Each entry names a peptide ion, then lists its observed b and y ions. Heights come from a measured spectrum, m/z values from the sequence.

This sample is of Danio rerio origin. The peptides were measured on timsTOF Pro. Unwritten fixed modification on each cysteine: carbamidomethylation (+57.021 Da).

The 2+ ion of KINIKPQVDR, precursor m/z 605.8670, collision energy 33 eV
242.19:89 = b2+
356.23:62 = b3+
469.31:61 = b4+
597.41:17 = b5+
614.33:100 = y5+
742.42:28 = y6+
855.50:51 = y7+
969.55:14 = y8+
1082.63:21 = y9+

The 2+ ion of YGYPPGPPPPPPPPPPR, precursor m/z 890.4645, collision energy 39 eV
175.12:25 = y1+
369.22:46 = y3+
384.16:100 = b3+
466.28:52 = y4+
481.21:27 = b4+
563.33:56 = y5+
578.26:83 = b5+
635.28:88 = b6+
660.38:94 = y6+
732.34:60 = b7+
757.44:44 = y7+
829.39:77 = b8+
854.49:62 = y8+
926.44:25 = b9+
951.54:19 = y9+
1023.49:19 = b10+
1202.67:19 = y12+
1299.72:92 = y13+

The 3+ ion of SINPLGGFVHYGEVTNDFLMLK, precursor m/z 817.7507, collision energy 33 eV
260.20:35 = y2+
315.17:100 = b3+
412.22:10 = b4+
651.39:37 = y5+
766.42:46 = y6+
843.42:31 = b16++
935.46:35 = y16++
963.97:38 = y17++
974.47:27 = b18++
981.51:58 = y8+
1031.01:51 = b19++
1069.04:55 = y19++
1080.58:47 = y9+
1096.53:27 = b20++
1126.06:36 = y20++